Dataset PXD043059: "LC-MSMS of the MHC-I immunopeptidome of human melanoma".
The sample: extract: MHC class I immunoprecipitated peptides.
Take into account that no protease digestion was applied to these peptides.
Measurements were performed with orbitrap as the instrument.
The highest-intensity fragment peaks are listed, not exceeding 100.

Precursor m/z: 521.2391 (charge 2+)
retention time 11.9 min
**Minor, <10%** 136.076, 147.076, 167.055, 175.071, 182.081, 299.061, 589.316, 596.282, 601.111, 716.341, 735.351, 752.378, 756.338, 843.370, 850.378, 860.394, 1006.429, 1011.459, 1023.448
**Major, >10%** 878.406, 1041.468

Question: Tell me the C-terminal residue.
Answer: That is tyrosine (Y).

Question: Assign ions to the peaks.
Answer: y1 +Y = 182.081 | y5 = 596.282 | y6 +R = 752.378 | b2 +SS = 175.071 | b6 = 716.341 | b8 +GS = 860.394 | y6-NH3 = 735.351 | y7-NH3 = 850.378 | b7-NH3 = 756.338 | b8-NH3 = 843.370 | a2 = 147.076 | precursor = 1041.468 | immonium Y = 136.076

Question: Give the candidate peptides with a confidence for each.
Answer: SSDRNRGSY, 0.99

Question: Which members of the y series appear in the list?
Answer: y1, y5 and y6.

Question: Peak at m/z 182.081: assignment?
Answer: Ion y1 is the peak at m/z 182.081: the last residue (Y), charge 1+.